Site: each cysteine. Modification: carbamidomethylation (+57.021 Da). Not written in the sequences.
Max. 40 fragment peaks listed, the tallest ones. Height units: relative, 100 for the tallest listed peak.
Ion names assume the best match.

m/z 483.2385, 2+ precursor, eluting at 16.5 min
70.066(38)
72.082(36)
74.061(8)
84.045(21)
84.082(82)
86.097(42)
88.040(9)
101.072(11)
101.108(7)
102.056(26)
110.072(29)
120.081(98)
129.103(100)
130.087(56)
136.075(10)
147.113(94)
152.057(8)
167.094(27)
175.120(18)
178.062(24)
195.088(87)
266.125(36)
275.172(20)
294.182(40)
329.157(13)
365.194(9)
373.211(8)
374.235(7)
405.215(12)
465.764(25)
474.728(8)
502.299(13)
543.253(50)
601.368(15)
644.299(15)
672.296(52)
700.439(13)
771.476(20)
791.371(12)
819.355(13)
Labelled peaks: 72.082 [imm. V] | 84.045 [imm. E-H2O] | 84.082 [imm. K-NH3] | 88.040 [imm. D] | 101.108 [imm. K] | 102.056 [imm. E] | 120.081 [imm. F] | 129.103 [y1-H2O] | 130.087 [y1-NH3] | 147.113 [y1] | 294.182 [y2] | 329.157 [b3] | 405.215 [y3-H2O] | 474.728 [precursor-NH3++] | 543.253 [b5] | 644.299 [a6] | 672.296 [b6]
Sequences that fit:
#1 RGDVDEFK | 99%
Mods: none | Theoretical neutral mass: 964.4614 Da | Share of listed intensity explained: 59% | Protein match: Protein FAM118B (FAM118B, Q9BPY3) | Protein positions: 280-287 | Species: Homo sapiens | Observed mass: 964.462 Da
Likely also present: GHAVVGAVGAK [z=2] - 195.088 [b2] | 266.125 [b3] | 275.172 [y3] | 365.194 [b4] | 502.299 [y6] | 601.368 [y7] | 700.439 [y8] | 771.476 [y9]

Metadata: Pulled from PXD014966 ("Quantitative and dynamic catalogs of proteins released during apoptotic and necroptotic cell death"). The sample was taken from Homo sapiens. Experimental condition: treatment: vehicle (DMSO); time: 7 h; method: label-free. Digest: trypsin. Fragmented by HCD.